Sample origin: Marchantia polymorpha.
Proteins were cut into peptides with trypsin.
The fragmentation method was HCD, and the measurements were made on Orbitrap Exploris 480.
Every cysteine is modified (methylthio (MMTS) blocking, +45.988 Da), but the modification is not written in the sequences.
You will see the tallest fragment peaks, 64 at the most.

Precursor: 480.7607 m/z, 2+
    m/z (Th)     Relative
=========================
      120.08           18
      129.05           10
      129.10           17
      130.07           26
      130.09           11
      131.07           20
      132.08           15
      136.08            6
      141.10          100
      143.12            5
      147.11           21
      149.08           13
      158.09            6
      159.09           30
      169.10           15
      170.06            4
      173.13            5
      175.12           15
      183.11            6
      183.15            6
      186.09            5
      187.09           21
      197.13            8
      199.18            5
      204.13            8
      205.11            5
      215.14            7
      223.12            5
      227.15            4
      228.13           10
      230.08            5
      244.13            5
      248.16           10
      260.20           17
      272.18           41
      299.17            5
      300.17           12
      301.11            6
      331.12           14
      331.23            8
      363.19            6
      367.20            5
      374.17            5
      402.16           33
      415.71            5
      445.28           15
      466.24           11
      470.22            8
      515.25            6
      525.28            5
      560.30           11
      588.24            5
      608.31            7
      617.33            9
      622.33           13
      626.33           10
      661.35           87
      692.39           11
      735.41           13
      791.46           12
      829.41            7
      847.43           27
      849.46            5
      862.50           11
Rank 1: LWTDNALK (99%)
Modifications: none | Elemental formula: C44H69N11O13 | Calculated monoisotopic mass: 959.5076 Da | Bonds covered: 7 of 7 | From protein: 4-alpha-glucanotransferase (AXG93_1175s1080, A0A176VMC8) | Position in protein: 743-750
Interpreted peaks: y1-H2O at 129.10, y1-NH3 at 130.09, y1 at 147.11, W immonium at 159.09, y2 at 260.20, a2 at 272.18, internal NAL at 299.17, b2 at 300.17, internal DNA at 301.11, internal TDN at 331.12, y3 at 331.23, internal TDNA at 402.16, y7-NH3²⁺ at 415.71, y4 at 445.28, y5 at 560.30, y6 at 661.35, y7-H2O at 829.41, y7 at 847.43